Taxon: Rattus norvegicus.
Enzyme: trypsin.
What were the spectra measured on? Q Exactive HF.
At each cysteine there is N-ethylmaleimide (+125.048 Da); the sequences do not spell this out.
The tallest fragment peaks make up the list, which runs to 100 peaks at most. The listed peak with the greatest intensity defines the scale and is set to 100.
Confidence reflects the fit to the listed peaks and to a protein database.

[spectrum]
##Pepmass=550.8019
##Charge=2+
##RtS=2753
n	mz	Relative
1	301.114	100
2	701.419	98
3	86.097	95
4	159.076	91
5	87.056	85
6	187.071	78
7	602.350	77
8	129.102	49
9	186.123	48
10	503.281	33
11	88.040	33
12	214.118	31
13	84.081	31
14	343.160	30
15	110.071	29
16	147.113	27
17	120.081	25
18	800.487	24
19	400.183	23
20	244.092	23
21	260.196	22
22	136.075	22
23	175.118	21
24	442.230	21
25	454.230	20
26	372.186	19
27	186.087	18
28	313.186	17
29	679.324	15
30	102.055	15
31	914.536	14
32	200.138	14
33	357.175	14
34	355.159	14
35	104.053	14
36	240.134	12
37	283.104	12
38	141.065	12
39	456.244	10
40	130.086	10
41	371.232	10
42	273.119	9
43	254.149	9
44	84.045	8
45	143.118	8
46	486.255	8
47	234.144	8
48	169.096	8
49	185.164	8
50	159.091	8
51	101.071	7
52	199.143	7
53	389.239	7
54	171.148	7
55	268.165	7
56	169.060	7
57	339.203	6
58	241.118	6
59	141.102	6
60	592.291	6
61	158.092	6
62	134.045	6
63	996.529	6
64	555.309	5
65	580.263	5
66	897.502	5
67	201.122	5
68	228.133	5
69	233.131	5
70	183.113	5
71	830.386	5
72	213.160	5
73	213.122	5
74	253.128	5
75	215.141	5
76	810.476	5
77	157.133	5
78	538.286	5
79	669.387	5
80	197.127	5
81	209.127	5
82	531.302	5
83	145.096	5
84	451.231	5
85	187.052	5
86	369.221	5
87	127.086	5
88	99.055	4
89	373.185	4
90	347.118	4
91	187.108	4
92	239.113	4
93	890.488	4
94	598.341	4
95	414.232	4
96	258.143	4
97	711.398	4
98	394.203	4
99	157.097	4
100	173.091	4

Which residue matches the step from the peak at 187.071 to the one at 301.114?
It works out to 114.043, which fits asparagine (N) (residue mass 114.043).

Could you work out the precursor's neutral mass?
Computed: 1099.589 Da. Method: (m/z − 1.00728) × 2.

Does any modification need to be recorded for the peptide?
No.

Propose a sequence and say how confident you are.
DANVVVNELK [99%]

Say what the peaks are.
* 84.045 = Imm-E-H2O
* 84.081 = Imm-K-NH3
* 86.097 = Imm-L/I
* 87.056 = Imm-N
* 88.040 = a1
* 102.055 = Imm-E
* 129.102 = y1-H2O
* 130.086 = y1-NH3
* 147.113 = y1
* 158.092 = int(AN-CO)
* 159.076 = a2
* 169.060 = b2-H2O
* 171.148 = int(VV-CO)
* 186.087 = int(AN)
* 186.123 = int(NV-CO)
* 187.071 = b2
* 199.143 = int(VV)
* 214.118 = int(NV)
* 244.092 = int(NE)
* 260.196 = y2
* 273.119 = a3
* 283.104 = b3-H2O
* 301.114 = b3
* 313.186 = int(NVV)
* 343.160 = int(VNE)
* 357.175 = int(NEL)
* 371.232 = y3-H2O
* 372.186 = a4
* 389.239 = y3
* 400.183 = b4
* 442.230 = int(VVNE)
* 456.244 = int(VNEL)
* 486.255 = y4-NH3
* 503.281 = y4
* 602.350 = y5
* 701.419 = y6
* 800.487 = y7
* 897.502 = y8-NH3
* 914.536 = y8

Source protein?
Acetyl-coenzyme A synthetase (Acss1, D3ZZN3), residues 597 to 606.

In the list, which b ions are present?
b2, b3 and b4.